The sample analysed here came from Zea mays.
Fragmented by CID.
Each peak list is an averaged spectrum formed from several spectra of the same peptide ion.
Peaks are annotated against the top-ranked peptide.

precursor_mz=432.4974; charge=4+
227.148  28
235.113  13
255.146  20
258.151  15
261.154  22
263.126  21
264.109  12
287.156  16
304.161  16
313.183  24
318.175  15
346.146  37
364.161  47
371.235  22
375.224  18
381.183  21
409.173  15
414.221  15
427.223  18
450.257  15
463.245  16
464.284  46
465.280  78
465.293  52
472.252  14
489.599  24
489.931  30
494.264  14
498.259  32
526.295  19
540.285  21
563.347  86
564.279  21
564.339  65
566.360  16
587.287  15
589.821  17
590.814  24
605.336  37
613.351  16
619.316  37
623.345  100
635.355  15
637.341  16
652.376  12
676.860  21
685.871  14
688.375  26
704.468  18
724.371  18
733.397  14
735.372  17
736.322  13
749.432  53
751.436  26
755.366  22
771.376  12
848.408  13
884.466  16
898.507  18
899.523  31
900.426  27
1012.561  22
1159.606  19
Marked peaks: 526.30: y4, 623.35: y5, 751.44: y6, 898.51: y7, 1012.56: y8, 1159.61: y9, 489.60: y12+++, 261.15: b2, 489.93: b12+++, 371.24: y3-H2O, 255.15: y4-NH3++, 605.34: y5-H2O, 498.26: y8-NH3++, 676.86: y11-NH3++, 346.15: internal PHE-H2O, 364.16: internal PHE, 472.25: internal PLFN, 619.32: internal PLFNF
Best match: FLPPLFNFKPHELK
P(correct): 99%
Competing matches: nothing close
Modified residues: none
Molecular formula: C87H127N19O18
Calculated mass: 1725.9606 Da
Matched intensity: 33%
Cleavages seen: 8 of 13